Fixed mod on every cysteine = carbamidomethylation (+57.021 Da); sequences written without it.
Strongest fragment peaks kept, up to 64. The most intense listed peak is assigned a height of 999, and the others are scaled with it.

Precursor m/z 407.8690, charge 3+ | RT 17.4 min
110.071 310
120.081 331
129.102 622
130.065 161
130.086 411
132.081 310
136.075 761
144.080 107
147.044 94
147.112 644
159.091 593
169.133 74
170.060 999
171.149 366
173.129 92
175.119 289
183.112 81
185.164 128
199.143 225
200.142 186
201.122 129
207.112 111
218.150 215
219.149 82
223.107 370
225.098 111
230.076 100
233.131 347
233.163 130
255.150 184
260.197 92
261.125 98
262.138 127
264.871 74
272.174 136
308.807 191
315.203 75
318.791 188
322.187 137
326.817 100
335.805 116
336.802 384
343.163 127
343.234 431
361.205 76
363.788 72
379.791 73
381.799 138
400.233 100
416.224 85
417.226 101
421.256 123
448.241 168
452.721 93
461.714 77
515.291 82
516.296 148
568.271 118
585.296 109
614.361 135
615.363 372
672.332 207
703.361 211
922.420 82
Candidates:
#1 WISYSHTEAK, low, 50%
#2 WLSYSHTEAK, low, 50%
Mass alone cannot separate the I and L versions.
Neutral mass: 1220.585 Da
Matched peaks under the best match: [(110.071, "immonium H"), (129.102, "y1-H2O"), (130.086, "y1-NH3"), (136.075, "immonium Y"), (147.112, "y1"), (159.091, "immonium W"), (201.122, "y2-NH3"), (218.150, "y2"), (272.174, "a2"), (448.241, "y4"), (461.714, "y8++"), (568.271, "y5-NH3"), (585.296, "y5"), (672.332, "y6"), (922.420, "y8")]

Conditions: Digest: trypsin. The instrument in this experiment was Q Exactive; ions were fragmented by HCD.